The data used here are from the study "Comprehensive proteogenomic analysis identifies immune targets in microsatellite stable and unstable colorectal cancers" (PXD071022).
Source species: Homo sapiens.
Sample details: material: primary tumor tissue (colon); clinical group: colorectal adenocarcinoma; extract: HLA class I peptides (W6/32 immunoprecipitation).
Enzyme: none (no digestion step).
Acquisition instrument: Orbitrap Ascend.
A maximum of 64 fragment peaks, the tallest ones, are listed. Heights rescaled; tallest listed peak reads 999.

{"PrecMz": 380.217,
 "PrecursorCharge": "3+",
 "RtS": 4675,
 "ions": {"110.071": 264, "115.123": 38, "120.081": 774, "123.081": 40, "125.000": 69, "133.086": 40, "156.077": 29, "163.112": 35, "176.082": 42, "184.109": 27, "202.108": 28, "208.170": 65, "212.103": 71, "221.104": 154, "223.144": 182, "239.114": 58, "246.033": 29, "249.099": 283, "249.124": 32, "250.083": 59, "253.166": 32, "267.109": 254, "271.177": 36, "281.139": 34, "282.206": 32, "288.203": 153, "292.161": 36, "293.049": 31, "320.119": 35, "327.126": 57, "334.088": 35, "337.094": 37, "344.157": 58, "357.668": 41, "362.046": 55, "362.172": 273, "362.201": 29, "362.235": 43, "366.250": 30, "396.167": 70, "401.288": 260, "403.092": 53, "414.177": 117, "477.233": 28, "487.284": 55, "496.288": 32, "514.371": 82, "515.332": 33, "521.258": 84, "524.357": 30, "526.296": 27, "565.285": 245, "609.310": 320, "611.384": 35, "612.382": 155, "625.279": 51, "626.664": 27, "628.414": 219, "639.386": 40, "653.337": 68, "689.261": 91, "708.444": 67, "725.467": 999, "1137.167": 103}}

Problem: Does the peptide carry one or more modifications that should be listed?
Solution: None.

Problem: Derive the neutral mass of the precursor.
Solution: Neutral mass: 1137.629 Da; formula: (m/z − 1.00728) × 3.

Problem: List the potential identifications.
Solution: FEHPNIIRL
Estimated confidence: 99%
Runners-up: n/a

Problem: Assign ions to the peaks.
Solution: 110.071 H immonium | 120.081 F immonium | 184.109 int. PN-CO | 212.103 int. PN | 239.114 int. EH-CO | 249.099 int. EH-H2O | 249.124 a2 | 267.109 int. EH | 271.177 y2-NH3 | 288.203 y2 | 396.167 b3-H2O | 401.288 y3 | 414.177 b3 | 487.284 y8-H2O^2 | 496.288 y8^2 | 514.371 y4 | 611.384 y5-NH3 | 625.279 b5 | 628.414 y5 | 708.444 y6-NH3 | 725.467 y6

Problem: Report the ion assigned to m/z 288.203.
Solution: The ion y2 gives the peak at m/z 288.203; it corresponds to the last 2 residues (RL), charge 1+.